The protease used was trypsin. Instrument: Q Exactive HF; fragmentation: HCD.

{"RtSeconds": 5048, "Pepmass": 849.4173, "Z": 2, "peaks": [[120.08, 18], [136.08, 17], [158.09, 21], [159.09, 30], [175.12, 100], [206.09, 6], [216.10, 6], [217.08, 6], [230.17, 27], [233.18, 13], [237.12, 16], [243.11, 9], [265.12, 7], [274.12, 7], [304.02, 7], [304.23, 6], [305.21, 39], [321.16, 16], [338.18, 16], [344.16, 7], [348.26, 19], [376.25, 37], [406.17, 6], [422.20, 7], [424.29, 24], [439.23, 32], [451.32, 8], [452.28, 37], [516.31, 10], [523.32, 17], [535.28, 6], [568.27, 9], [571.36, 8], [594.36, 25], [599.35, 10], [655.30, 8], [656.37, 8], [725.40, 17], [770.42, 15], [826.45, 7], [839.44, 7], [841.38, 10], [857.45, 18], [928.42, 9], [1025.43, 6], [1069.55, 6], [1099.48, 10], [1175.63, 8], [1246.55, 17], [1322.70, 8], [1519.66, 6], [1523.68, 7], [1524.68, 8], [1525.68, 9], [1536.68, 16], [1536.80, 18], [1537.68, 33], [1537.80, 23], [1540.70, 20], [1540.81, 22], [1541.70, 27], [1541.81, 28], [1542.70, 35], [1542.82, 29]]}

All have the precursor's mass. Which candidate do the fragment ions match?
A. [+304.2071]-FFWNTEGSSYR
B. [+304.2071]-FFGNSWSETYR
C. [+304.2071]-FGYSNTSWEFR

B
b and y ions that find a matching peak: 6 for A, 14 for B and 3 for C.

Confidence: 99%
Annotation: 175.12 is y(1), 305.21 is intact tag, 452.28 is b(1), 439.23 is y(3), 159.09 is Imm-W, 424.29 is a(1), 158.09 is y(1)-NH3, 120.08 is Imm-F, 857.45 is b(5), 1246.55 is y(10), 136.08 is Imm-Y, 237.12 is TY-CO internal, 338.18 is y(2), 321.16 is y(2)-NH3, 770.42 is b(4), 599.35 is b(2), 841.38 is y(6), 1099.48 is y(9), 568.27 is y(4), 928.42 is y(7), 655.30 is y(5), 656.37 is b(3), 571.36 is a(2), 274.12 is SW internal, 422.20 is y(3)-NH3, 839.44 is b(5)-H2O, 265.12 is TY internal, 1025.43 is y(8)-NH3, 406.17 is FGNS internal, 217.08 is SE internal
Another precursor seems to contribute: [+304.2071]-AFAMTNQILVER, charge 2, m/z 848.97; its peaks: 516.31 is y(4), 523.32 is b(2), 594.36 is b(3), 725.40 is b(4), 826.45 is b(5)